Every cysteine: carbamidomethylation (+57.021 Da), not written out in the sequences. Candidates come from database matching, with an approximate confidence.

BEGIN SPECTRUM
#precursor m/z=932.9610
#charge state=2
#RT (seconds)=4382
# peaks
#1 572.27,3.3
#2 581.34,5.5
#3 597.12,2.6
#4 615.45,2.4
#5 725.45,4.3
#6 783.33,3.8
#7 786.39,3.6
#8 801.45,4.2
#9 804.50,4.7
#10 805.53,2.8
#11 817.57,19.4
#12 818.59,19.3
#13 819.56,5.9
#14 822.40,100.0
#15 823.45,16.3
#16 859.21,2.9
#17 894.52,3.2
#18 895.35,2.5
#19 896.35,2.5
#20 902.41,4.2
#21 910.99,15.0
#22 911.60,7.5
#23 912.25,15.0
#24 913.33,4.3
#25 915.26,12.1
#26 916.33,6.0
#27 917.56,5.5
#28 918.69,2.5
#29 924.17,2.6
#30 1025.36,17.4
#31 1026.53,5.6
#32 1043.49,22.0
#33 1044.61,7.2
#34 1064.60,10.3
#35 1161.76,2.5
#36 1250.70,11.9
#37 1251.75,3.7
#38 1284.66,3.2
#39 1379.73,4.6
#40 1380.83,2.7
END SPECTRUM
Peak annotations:
581.34	y(5)
725.45	y(7) +GS
822.40	y(8) +P
1064.60	y(10) +EL
1250.70	y(11) +W
1379.73	y(12) +E
615.45	b(6)
801.45	b(7) +W
1043.49	b(9) +EL
1284.66	b(12) +PGS
783.33	b(7)-H2O
924.17	p-H2O²⁺
823.45	y(8)+i
1044.61	b(9)+i
1251.75	y(11)+i
1380.83	y(12)+i
Likeliest peptide: SLGEVEWELPGSGSQQR(+6.02) (90%)
Chemical formula: C73[13C]6H123N23O29 | Mass error: +0.9 ppm | Cleavages seen: 6 of 16 | Protein match: Nestin (Nes, Q6P5H2) | Protein positions: 1216-1232 | Species: Mus musculus | Observed mass: 1863.907 Da | Order not fixed by the main ion series: S1-V5, E8-L9, G11-S12, G13-R17

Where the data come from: The sample originates from Mus musculus. Recorded for this sample: strain: TtT/GF; material: cultured cells; silac mix: vehicle (light) and TGFβ (heavy); fraction: fraction 3. The proteins had been digested by trypsin. The experiment used LTQ Orbitrap as its mass spectrometer. Fragments were measured at unit resolution, so match them within 0.5 m/z.